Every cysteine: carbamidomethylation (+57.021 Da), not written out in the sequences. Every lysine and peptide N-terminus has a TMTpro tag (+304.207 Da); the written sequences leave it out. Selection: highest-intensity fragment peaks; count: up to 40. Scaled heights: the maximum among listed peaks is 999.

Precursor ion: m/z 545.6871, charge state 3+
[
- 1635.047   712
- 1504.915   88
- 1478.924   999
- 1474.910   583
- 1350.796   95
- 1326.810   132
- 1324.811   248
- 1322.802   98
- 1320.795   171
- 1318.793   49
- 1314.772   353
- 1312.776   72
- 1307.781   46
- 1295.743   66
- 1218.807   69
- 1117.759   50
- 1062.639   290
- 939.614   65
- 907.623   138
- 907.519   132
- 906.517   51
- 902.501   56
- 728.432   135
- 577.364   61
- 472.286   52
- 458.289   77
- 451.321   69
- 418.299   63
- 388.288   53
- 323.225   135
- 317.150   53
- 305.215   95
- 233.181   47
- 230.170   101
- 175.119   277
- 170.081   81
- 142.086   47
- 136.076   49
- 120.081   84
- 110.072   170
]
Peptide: GIKPITLER - 90%
Calculated monoisotopic mass: 1634.0376 Da; Intensity explained: 24%
Peak annotations:
[
- 1635.047   712 (precursor+)
- 1504.915   88 (?)
- 1478.924   999 (?)
- 1474.910   583 (?)
- 1350.796   95 (?)
- 1326.810   132 (?)
- 1324.811   248 (?)
- 1322.802   98 (?)
- 1320.795   171 (?)
- 1318.793   49 (?)
- 1314.772   353 (?)
- 1312.776   72 (?)
- 1307.781   46 (?)
- 1295.743   66 (?)
- 1218.807   69 (b6+)
- 1117.759   50 (b5+)
- 1062.639   290 (?)
- 939.614   65 (?)
- 907.623   138 (b3+)
- 907.519   132 (?)
- 906.517   51 (?)
- 902.501   56 (?)
- 728.432   135 (y6+)
- 577.364   61 (?)
- 472.286   52 (?)
- 458.289   77 (?)
- 451.321   69 (?)
- 418.299   63 (?)
- 388.288   53 (?)
- 323.225   135 (?)
- 317.150   53 (?)
- 305.215   95 (whole tag)
- 233.181   47 (?)
- 230.170   101 (?)
- 175.119   277 (y1+)
- 170.081   81 (?)
- 142.086   47 (?)
- 136.076   49 (?)
- 120.081   84 (?)
- 110.072   170 (?)
]

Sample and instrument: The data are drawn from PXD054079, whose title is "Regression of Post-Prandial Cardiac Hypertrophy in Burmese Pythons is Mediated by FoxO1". The sample originates from Python bivittatus. Experimental condition: material: heart ventricle tissue; mixed: pooled feeding timepoints (TMT multiplex). Digested with trypsin. Data acquired on Q Exactive HF-X. Where isotope peaks gave a fragment's charge, it was converted to its singly charged m/z.